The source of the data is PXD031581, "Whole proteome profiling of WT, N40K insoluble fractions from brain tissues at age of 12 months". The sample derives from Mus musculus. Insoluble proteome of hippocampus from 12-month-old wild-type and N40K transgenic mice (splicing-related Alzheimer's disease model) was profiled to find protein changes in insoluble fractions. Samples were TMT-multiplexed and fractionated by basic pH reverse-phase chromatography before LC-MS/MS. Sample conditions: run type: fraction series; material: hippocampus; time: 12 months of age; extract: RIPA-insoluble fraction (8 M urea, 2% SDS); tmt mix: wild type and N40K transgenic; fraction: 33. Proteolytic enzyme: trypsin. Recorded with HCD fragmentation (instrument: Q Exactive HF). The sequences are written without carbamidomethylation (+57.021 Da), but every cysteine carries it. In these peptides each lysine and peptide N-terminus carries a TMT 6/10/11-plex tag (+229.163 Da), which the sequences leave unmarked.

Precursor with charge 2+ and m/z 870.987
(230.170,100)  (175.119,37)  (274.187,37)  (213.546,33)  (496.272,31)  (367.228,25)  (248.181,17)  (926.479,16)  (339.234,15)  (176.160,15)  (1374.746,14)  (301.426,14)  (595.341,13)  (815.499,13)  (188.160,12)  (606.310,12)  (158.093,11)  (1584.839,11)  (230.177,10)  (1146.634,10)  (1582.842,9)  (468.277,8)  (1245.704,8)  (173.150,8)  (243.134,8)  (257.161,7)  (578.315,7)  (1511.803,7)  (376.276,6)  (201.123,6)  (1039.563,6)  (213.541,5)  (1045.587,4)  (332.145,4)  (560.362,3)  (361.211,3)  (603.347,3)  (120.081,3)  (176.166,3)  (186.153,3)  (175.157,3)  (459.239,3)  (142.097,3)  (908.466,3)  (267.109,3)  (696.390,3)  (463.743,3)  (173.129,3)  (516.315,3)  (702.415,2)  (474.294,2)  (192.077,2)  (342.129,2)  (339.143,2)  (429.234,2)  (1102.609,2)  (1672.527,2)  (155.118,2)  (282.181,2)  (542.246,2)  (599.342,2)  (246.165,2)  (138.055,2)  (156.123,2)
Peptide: HEVTTEIVSLEVR
Estimated probability: 99%
Modifications: only the fixed ones; Chemical formula: C73[13C]4H130N19[15N]O25; Monoisotopic mass: 1739.9621 Da; Explained intensity: 64%; Cleavages seen: 10 of 12; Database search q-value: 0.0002; Source protein: Syntaxin-binding protein 5-like (Stxbp5l, Q5DQR4); Order not fixed by the main ion series: T5-E6, L10-E11
Annotation: 230.170 [intact tag] | 175.119 [y1] | 274.187 [y2] | 496.272 [b2] | 367.228 [b1] | 926.479 [b6] | 339.234 [a1] | 1374.746 [y12] | 595.341 [b3] | 815.499 [y7] | 158.093 [y1-17] | 1146.634 [y10] | 468.277 [a2] | 1245.704 [y11] | 243.134 [internal EI] | 257.161 [y2-17] | 201.123 [internal VT] | 1039.563 [b7] | 1045.587 [y9] | 332.145 [internal TTE] | 603.347 [y5] | 908.466 [b6-18] | 696.390 [b4] | 463.743 [b6^2+] | 173.129 [internal VT-28] | 516.315 [y4] | 702.415 [y6] | 429.234 [internal EIVS]